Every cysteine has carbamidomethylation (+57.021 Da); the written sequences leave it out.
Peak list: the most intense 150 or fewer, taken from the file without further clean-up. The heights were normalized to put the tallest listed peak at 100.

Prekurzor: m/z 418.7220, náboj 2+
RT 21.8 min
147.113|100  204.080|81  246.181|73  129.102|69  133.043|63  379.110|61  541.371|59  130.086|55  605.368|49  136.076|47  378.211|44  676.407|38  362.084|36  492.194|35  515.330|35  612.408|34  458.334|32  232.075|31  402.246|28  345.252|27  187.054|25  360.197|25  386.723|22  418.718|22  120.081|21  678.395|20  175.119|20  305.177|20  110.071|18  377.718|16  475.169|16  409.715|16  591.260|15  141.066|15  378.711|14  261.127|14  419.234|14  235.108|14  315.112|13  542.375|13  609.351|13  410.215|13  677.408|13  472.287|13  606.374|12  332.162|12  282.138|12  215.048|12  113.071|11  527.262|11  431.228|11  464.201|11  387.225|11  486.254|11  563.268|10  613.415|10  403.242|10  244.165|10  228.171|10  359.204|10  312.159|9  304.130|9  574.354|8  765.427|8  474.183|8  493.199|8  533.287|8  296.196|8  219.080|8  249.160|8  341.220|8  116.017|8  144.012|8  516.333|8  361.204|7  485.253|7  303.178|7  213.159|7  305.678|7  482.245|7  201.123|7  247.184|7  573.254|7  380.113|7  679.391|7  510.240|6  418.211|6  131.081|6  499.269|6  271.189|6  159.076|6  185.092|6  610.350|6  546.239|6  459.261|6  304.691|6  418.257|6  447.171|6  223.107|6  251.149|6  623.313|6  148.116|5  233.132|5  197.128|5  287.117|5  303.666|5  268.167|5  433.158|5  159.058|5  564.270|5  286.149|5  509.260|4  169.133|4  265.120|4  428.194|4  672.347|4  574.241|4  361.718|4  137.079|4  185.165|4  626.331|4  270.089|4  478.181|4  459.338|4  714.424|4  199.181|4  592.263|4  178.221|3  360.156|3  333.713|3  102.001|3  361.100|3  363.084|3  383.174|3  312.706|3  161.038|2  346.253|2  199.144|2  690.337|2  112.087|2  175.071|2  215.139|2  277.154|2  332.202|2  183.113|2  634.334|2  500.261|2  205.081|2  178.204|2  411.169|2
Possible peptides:
1) CAM[+15.9949]LVVK | 0.99
Modified residues: oxidation on M3 | Monoisotopic mass: 835.4296 Da | Mass error: -0.2 ppm | Bonds covered: 6 of 6 | Neutral mass: 835.429 Da | Residues whose order the peaks leave open: none
Ion assignments: 147.113 -> y1 | 204.080 -> a2 | 246.181 -> y2 | 129.102 -> y1-H2O | 133.043 -> a1 | 379.110 -> b3 | 541.371 -> y5-CH4SO | 130.086 -> y1-NH3 | 605.368 -> y5 | 676.407 -> y6 | 492.194 -> b4 | 612.408 -> y6-CH4SO | 458.334 -> y4 | 232.075 -> b2 | 345.252 -> y3 | 360.197 -> internal M[+15.9949]LV | 386.723 -> precursor-CH4SO^2 | 409.715 -> precursor-H2O^2 | 591.260 -> b5 | 315.112 -> b3-CH4SO | 542.375 -> y5-CH4SO+i | 410.215 -> precursor-H2O^2+i | 677.408 -> y6+i | 606.374 -> y5+i | 332.162 -> internal AM[+15.9949]L | 527.262 -> b5-CH4SO | 464.201 -> a4 | 387.225 -> precursor-CH4SO^2+i | 563.268 -> a5 | 613.415 -> y6-CH4SO+i | 228.171 -> y2-H2O | 474.183 -> b4-H2O | 493.199 -> b4+i | 247.184 -> y2+i | 573.254 -> b5-H2O | 380.113 -> b3+i | 459.261 -> internal M[+15.9949]LVV | 148.116 -> y1+i | 564.270 -> a5+i | 428.194 -> b4-CH4SO | 626.331 -> b6-CH4SO | 459.338 -> y4+i | 592.263 -> b5+i | 361.100 -> b3-H2O | 346.253 -> y3+i | 690.337 -> b6 | 205.081 -> a2+i

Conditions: Recorded for this sample: run type: standard; material: synthetic tryptic peptide pool. Acquisition: HCD on Orbitrap Fusion ETD. These are synthetic peptides, not a digest.